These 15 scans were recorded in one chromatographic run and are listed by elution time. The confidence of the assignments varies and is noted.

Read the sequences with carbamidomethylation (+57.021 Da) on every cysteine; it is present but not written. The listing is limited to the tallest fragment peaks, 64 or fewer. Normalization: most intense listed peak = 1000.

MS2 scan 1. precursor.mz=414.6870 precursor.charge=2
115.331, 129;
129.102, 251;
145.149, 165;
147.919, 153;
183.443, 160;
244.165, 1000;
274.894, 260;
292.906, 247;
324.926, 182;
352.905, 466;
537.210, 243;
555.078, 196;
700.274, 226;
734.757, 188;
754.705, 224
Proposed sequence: HADNM[+15.9949]PK
Reliability: 0.35
Identified fragments:
y1-H2O 129.102
y2 244.165

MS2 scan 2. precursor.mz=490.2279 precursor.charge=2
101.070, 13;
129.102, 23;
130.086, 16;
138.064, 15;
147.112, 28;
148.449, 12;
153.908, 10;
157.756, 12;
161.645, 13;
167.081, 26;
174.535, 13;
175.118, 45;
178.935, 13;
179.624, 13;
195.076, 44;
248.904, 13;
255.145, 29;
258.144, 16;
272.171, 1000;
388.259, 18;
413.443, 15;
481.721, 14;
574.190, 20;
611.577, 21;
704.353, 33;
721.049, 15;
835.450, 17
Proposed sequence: unassigned

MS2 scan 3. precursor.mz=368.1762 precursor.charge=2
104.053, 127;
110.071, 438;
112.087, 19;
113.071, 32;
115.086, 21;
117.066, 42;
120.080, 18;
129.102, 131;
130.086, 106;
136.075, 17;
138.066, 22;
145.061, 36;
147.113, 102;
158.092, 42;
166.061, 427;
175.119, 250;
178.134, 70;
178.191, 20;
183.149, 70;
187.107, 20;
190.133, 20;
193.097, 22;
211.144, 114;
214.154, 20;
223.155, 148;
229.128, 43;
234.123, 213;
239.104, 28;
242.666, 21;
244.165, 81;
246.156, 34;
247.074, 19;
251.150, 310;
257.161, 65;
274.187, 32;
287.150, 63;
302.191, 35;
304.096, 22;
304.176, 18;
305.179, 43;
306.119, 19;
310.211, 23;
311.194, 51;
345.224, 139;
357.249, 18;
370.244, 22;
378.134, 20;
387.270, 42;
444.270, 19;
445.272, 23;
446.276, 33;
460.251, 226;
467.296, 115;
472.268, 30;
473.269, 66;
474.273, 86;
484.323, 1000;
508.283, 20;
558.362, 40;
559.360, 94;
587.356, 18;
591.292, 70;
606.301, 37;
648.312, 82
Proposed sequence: none found

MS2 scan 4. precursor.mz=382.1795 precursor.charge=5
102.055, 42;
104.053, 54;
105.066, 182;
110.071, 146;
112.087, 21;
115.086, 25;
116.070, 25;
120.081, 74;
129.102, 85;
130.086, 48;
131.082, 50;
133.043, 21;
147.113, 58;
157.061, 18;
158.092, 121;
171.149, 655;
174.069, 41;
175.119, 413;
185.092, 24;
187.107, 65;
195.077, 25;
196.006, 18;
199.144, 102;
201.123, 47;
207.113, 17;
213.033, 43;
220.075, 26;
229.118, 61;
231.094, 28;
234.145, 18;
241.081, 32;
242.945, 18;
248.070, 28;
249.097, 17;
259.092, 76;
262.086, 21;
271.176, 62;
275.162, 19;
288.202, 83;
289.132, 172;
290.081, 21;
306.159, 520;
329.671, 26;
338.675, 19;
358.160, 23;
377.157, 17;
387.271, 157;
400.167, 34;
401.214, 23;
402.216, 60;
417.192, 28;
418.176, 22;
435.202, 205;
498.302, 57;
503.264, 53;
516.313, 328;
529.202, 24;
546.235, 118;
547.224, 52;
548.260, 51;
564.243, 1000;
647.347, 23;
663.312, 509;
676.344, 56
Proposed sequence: unknown

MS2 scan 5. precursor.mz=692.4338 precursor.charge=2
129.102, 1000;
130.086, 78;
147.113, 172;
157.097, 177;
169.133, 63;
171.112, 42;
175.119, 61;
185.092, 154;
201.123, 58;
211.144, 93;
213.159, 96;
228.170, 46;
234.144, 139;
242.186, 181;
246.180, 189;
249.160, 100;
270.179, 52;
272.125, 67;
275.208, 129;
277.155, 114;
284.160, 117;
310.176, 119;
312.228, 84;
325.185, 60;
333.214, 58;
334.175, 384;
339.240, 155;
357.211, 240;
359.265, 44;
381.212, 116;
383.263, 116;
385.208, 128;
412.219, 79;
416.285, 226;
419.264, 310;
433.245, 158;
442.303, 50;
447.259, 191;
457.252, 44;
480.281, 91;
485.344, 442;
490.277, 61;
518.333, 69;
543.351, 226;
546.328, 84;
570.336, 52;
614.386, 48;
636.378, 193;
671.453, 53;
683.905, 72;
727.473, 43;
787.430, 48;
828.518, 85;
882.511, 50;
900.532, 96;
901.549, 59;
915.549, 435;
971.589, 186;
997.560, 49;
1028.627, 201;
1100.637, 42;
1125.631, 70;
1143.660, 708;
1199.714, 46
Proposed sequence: unidentified

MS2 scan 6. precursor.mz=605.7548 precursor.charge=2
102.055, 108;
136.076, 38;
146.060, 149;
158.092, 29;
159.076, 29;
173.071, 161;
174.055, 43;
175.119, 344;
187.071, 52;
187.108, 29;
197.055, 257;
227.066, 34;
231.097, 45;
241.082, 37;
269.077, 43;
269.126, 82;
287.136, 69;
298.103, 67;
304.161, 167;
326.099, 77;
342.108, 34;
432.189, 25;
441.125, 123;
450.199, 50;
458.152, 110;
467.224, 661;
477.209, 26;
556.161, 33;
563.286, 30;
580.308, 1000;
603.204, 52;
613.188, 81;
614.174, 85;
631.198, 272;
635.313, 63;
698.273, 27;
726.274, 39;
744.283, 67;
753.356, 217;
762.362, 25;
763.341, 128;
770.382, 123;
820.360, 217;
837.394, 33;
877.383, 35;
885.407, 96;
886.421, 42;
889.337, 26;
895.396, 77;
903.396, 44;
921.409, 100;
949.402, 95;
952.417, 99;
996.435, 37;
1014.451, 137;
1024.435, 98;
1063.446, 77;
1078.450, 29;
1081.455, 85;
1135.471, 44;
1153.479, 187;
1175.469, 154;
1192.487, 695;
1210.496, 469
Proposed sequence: unassigned

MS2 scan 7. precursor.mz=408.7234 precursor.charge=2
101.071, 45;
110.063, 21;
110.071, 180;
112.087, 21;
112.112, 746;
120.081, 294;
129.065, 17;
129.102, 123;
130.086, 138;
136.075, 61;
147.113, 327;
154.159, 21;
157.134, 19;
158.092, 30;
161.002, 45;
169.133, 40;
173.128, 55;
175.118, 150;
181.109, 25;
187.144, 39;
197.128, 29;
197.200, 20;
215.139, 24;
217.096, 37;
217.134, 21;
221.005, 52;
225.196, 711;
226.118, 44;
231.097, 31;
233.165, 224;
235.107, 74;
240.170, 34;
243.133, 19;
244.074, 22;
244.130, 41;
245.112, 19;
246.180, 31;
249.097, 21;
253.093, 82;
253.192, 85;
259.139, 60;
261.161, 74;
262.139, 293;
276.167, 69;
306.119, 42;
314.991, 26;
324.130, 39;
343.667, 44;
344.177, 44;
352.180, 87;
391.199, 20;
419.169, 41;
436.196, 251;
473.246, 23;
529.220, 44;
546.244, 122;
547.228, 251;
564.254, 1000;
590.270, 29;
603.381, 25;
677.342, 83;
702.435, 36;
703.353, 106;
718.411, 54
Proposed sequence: none found

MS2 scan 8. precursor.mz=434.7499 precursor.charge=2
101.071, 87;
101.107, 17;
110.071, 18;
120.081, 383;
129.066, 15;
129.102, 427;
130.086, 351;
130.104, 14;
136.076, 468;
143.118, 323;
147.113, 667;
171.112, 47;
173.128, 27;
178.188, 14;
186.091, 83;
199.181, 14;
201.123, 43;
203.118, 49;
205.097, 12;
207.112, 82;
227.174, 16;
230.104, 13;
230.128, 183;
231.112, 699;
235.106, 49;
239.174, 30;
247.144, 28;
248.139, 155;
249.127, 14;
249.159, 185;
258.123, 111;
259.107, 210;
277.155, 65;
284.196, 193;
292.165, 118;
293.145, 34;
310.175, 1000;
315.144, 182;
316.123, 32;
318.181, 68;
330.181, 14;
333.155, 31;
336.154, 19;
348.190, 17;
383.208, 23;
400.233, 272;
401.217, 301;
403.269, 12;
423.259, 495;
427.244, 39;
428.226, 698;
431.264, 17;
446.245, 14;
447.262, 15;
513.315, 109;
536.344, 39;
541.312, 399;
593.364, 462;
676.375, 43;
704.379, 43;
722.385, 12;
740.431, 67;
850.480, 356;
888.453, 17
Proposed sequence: FGIAGLYK
Reliability: 0.30
Identified fragments:
AG-CO internal 101.071
immonium K 101.107
immonium F 120.081
AG internal 129.066
y1-H2O 129.102
y1-NH3 130.086
y1-H2O isotope 130.104
immonium Y 136.076
GI-CO internal 143.118
y1 147.113
GI internal 171.112
b2 205.097
LY-CO internal 249.159
LY internal 277.155
y2-H2O 292.165
y2 310.175
b3 318.181
y3 423.259
b5-H2O 428.226
b6-H2O 541.312
b7-H2O 704.379
b7 722.385

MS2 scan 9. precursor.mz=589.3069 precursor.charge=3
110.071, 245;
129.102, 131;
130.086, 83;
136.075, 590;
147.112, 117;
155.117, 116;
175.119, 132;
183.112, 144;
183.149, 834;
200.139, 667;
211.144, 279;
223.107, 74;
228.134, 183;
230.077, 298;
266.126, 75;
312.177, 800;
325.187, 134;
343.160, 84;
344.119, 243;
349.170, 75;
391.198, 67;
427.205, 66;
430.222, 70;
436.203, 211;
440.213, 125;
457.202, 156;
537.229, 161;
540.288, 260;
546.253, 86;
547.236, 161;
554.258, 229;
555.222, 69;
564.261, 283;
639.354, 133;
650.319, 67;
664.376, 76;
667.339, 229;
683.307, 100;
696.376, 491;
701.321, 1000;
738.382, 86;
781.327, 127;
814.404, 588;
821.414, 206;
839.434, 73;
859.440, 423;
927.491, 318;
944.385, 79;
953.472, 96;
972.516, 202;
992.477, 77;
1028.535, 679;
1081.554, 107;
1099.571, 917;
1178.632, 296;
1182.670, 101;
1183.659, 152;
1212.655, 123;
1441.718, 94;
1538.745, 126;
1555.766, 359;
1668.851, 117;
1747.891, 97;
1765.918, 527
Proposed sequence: NLPDNAEDTALIPGLGR
Reliability: 0.35
Identified fragments:
y1 175.119
a2 200.139
b2 228.134
b3 325.187
b4 440.213
b5-NH3 537.229
b5 554.258
y12 1212.655
y14 1441.718

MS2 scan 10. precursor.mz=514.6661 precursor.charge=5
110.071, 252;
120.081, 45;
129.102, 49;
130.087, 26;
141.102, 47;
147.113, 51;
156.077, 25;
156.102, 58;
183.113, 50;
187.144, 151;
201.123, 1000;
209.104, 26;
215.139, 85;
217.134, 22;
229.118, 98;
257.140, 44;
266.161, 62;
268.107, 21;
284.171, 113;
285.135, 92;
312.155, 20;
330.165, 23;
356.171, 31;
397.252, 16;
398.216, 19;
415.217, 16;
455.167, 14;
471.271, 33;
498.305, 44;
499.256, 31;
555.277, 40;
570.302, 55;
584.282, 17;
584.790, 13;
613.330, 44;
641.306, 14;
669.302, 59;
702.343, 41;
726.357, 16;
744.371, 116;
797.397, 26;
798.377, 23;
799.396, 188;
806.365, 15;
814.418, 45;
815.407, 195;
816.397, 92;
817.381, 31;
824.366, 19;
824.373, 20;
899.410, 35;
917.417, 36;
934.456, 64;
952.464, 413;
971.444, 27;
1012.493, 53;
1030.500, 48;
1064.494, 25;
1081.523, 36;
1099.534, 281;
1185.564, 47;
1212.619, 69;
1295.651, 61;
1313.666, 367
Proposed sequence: no peptide assigned

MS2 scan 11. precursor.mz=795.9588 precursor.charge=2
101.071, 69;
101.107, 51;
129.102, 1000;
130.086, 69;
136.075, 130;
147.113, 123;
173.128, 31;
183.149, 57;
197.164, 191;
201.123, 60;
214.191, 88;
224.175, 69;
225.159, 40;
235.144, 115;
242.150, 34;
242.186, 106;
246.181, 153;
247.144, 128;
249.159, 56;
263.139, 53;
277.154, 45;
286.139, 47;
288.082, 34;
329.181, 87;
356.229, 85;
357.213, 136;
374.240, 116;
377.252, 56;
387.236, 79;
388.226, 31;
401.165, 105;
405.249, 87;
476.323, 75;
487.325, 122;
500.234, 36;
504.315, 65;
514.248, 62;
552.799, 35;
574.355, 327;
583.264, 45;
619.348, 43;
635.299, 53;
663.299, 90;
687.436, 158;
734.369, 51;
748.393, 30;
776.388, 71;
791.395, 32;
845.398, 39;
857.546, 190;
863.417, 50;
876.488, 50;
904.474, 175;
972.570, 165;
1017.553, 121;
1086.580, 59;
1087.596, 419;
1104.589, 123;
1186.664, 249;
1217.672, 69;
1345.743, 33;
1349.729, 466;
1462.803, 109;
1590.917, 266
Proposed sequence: no peptide assigned

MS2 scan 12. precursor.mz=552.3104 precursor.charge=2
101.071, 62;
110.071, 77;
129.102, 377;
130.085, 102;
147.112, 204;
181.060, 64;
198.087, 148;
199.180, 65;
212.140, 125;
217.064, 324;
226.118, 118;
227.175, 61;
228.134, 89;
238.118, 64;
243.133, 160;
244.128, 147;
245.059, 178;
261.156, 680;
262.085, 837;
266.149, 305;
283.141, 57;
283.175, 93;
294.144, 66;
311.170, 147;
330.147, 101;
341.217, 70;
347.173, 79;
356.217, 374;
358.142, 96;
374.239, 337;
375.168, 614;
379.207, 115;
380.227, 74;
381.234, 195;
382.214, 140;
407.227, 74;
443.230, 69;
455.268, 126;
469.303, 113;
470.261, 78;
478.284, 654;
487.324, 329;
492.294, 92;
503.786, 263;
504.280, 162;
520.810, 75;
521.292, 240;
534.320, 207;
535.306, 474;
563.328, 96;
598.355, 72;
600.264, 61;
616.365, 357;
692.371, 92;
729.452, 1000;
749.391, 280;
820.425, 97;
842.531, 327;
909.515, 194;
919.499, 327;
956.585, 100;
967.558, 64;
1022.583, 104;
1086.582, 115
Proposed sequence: unidentified

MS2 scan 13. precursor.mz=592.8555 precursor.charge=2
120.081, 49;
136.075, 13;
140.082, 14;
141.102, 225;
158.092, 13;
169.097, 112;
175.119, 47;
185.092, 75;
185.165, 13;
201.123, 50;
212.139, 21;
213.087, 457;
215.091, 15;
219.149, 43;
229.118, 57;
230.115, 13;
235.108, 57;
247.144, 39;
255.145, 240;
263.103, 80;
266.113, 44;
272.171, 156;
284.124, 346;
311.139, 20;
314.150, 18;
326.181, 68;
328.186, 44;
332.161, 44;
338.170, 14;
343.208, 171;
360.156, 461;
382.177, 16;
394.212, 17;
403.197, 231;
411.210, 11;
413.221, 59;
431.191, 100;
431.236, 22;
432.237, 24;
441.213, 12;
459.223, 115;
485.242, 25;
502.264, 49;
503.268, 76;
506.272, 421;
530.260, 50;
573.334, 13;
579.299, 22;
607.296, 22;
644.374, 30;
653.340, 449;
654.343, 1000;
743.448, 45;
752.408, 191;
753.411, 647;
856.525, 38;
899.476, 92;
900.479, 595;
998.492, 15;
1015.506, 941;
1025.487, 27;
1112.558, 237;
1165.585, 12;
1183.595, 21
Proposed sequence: not identified

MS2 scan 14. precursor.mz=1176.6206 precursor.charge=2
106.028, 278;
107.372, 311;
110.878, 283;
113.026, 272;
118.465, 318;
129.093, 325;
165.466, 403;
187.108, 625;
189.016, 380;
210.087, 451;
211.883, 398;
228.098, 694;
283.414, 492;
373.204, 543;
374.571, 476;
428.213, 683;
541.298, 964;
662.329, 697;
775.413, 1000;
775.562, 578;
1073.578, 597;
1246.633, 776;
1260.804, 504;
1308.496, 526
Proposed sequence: unidentified

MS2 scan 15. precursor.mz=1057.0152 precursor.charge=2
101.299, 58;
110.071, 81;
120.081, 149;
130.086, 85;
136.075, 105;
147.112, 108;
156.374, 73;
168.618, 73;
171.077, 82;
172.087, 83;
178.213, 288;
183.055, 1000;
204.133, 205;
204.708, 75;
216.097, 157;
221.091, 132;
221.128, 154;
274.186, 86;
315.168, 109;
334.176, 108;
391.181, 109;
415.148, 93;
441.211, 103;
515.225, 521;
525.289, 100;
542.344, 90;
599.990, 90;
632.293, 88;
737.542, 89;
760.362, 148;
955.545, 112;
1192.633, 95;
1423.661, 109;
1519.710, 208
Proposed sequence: no peptide assigned

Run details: Sample conditions: material: cells. The proteins were cleaved with trypsin. The mass spectrometer was Orbitrap Fusion Lumos.